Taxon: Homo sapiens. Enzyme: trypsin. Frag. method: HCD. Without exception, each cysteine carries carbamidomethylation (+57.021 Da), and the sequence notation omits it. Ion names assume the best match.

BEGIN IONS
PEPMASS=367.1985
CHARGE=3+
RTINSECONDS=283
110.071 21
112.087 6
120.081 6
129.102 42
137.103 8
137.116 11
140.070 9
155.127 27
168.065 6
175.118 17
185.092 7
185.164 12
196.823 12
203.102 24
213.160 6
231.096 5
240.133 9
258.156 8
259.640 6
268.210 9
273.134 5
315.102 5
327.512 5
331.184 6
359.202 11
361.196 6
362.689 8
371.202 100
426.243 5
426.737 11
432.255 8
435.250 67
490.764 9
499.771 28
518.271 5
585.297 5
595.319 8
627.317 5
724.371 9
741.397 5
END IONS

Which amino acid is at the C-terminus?
Arginine (R).

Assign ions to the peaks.
  175.118 y1 +R
  359.202 y3 +PS
  258.156 y4++ +R
  435.250 y7++ +KPE
  499.771 y8++ +E
  231.096 b2 +TE
  371.202 b6++
  627.317 y5-NH3
  426.243 y7-H2O++
  426.737 y7-NH3++
  490.764 y8-H2O++
  362.689 b6-NH3++
  203.102 a2
  361.196 parent-H2O+++
  185.092 internal PS
  112.087 imm. R-NH3

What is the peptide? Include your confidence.
1. TEKPERPSR (0.99)

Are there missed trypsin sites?
Zero.

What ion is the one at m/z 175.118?
The ion observed at m/z 175.118 is y1. It represents the last residue (R), charge 1+.

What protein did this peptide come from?
Kinesin-like protein KIF23 (KIF23, Q02241), residues 663 to 671.